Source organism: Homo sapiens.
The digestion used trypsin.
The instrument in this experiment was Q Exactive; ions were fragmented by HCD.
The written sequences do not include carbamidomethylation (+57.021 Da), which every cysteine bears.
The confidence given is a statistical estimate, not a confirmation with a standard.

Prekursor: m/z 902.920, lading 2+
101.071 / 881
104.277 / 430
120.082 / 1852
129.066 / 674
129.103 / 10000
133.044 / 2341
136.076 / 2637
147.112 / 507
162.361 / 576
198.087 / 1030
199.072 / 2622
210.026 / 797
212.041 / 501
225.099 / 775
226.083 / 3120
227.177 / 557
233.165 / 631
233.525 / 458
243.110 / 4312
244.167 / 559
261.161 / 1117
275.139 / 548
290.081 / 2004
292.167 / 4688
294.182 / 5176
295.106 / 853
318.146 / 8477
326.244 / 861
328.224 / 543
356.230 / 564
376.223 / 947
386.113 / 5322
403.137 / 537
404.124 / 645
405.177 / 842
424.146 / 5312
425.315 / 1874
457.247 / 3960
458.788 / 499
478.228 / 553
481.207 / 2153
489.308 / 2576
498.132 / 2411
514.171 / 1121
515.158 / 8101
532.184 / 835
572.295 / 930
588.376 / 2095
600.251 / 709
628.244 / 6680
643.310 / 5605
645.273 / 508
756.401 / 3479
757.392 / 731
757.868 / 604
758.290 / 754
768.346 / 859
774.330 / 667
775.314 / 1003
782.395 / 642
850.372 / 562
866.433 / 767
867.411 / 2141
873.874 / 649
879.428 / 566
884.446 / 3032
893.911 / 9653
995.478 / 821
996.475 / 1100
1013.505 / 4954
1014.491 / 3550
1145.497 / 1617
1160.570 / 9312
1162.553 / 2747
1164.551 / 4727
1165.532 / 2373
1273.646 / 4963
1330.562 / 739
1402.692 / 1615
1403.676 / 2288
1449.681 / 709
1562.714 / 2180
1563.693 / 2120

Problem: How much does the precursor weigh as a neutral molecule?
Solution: 1803.825 Da, obtained as 2 × (m/z − 1.00728).

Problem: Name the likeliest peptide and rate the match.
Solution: QNCELFEQLGEYKF
Confidence: high
Next best: none found

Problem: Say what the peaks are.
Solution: [(101.071, "a1"), (120.082, "imm F"), (133.044, "imm C(cam)"), (136.076, "imm Y"), (225.099, "b2-H2O"), (226.083, "b2-NH3"), (233.165, "int(LF-CO)"), (243.110, "b2"), (261.161, "int(LF)"), (290.081, "int(CE)"), (292.167, "int(YK)"), (294.182, "y2"), (386.113, "b3-NH3"), (403.137, "b3"), (404.124, "int(NCE)"), (405.177, "int(FEQ)"), (457.247, "y3"), (478.228, "int(GEYK)"), (514.171, "b4-H2O"), (515.158, "b4-NH3"), (532.184, "b4"), (628.244, "b5-NH3"), (643.310, "y5"), (645.273, "b5"), (756.401, "y6"), (774.330, "b6-H2O"), (775.314, "b6-NH3"), (866.433, "y7-H2O"), (867.411, "y7-NH3"), (884.446, "y7"), (893.911, "parent-H2O 2+"), (995.478, "y8-H2O"), (996.475, "y8-NH3"), (1013.505, "y8"), (1145.497, "b9-NH3"), (1160.570, "y9"), (1273.646, "y10"), (1330.562, "b11-H2O"), (1402.692, "y11"), (1562.714, "y12")]

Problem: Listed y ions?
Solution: y2, y3, y5, y6, y7, y8, y9, y10, y11 and y12.

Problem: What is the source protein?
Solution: Albumin (ALB, P02768), residues 414 to 427.

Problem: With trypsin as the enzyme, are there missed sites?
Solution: The enzyme failed to cut after K13, giving a count of 1.

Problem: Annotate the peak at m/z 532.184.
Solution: m/z 532.184 is labelled b4, which refers to the first 4 residues (QNCE), charge 1+.